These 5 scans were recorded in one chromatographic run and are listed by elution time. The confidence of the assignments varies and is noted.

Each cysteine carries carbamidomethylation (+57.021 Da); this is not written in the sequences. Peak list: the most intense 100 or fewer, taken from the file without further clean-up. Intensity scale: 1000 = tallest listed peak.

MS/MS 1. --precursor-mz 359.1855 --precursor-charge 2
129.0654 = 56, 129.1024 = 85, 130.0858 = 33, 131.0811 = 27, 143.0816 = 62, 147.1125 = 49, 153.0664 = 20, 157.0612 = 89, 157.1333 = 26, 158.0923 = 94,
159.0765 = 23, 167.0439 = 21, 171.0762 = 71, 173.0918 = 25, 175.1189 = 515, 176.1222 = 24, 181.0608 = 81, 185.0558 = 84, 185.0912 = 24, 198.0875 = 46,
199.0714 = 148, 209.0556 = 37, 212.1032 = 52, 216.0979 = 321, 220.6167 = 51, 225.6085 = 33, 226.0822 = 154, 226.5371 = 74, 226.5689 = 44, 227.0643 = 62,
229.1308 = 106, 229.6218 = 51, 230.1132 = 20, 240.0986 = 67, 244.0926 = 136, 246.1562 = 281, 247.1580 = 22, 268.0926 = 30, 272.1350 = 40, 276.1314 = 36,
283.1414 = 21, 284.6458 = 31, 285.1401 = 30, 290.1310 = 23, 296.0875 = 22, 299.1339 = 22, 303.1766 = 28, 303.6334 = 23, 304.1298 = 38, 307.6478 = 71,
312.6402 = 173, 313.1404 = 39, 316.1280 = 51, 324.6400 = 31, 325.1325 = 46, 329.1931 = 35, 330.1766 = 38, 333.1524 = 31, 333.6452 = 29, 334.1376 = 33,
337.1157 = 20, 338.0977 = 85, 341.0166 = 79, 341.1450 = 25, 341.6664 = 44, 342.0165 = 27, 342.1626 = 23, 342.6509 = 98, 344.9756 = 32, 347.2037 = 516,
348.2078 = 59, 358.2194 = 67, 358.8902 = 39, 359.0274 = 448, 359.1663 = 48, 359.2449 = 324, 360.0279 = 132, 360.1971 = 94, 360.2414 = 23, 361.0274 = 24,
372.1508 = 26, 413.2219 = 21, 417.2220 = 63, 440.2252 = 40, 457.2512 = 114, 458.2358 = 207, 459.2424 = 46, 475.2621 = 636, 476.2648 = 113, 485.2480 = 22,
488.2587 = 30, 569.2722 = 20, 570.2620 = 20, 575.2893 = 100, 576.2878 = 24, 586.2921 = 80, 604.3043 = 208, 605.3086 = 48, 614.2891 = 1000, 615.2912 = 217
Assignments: y1+ +R at 175.1189, y2+ +Q at 303.1766, y4+ +GG at 417.2220, y5+ +A at 488.2587, y6+ +S at 575.2893, b2+ +AA at 143.0816, b3+ +S at 230.1132, y1-NH3+ at 158.0923, b3-H2O+ at 212.1032, b4-H2O+ at 283.1414, y1+ isotope at 176.1222, y6+ isotope at 576.2878
Top hit: AASAGGQR
Estimated confidence: tentative, 45%
Runners-up: another sequence or form (tentative, 55%)

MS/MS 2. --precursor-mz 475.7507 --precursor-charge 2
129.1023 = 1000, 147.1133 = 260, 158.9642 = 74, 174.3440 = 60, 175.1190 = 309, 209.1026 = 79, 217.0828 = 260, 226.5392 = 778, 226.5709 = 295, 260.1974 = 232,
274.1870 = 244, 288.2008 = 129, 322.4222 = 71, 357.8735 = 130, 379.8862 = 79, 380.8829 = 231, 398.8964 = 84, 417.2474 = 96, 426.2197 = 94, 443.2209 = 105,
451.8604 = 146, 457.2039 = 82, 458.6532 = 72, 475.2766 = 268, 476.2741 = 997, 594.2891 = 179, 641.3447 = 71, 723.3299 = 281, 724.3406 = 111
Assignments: nothing assigned
Top hit: no peptide assigned

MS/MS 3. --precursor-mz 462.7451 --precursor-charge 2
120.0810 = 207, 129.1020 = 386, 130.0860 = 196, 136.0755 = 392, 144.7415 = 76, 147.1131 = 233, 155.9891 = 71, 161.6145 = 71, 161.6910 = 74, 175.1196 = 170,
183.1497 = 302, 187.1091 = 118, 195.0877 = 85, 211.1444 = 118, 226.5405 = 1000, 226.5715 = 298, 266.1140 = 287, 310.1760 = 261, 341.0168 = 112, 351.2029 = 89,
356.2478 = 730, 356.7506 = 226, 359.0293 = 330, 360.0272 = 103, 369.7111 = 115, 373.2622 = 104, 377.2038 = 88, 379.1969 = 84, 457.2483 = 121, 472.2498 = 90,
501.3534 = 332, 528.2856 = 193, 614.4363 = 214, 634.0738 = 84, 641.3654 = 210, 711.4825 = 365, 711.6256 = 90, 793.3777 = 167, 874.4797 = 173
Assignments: y1+ +K at 147.1131, y2+ +Y at 310.1760, y3+ +F at 457.2483, y4+ +A at 528.2856, y5+ +L at 641.3654, y6++ +P at 369.7111, y1-H2O+ at 129.1020, y1-NH3+ at 130.0860, b3-H2O+ at 266.1140, b4-H2O+ at 379.1969, F immonium at 120.0810, Y immonium at 136.0755
Top hit: EGPLAFYK
Estimated confidence: firm, 98%

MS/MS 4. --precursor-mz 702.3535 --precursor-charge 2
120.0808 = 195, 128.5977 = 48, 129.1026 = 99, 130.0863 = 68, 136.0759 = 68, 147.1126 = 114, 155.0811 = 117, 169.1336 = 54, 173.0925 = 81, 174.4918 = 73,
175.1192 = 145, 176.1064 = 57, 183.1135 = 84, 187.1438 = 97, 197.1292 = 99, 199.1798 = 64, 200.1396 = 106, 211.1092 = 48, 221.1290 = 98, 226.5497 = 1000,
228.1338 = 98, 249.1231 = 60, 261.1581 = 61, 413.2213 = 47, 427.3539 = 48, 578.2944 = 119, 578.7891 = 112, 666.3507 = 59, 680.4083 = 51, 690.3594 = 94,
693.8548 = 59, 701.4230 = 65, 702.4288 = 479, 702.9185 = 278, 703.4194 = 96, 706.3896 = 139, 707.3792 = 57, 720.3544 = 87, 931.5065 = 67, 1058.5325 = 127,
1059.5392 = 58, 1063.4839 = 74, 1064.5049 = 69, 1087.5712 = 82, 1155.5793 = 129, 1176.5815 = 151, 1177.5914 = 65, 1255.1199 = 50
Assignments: nothing assigned
Top hit: unassigned

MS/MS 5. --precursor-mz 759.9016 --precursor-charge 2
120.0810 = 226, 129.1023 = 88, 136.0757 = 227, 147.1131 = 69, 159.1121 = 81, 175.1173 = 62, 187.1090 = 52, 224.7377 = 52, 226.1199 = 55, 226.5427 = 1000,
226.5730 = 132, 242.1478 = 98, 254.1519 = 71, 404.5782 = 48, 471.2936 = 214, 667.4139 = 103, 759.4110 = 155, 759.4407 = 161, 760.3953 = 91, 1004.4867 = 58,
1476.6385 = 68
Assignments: y1+ +K at 147.1131, y5+ at 471.2936, y7+ +PV at 667.4139, b3+ +AGL at 242.1478, y1-H2O+ at 129.1023, int VPG at 254.1519, F immonium at 120.0810, Y immonium at 136.0757
Top hit: AGLQGFYDPVPGVAK
Estimated confidence: good, 90%

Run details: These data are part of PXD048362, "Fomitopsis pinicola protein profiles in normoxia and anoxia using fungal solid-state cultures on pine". organism=Fomitopsis pinicola. enzyme=trypsin. The instrument was Orbitrap Exploris 480.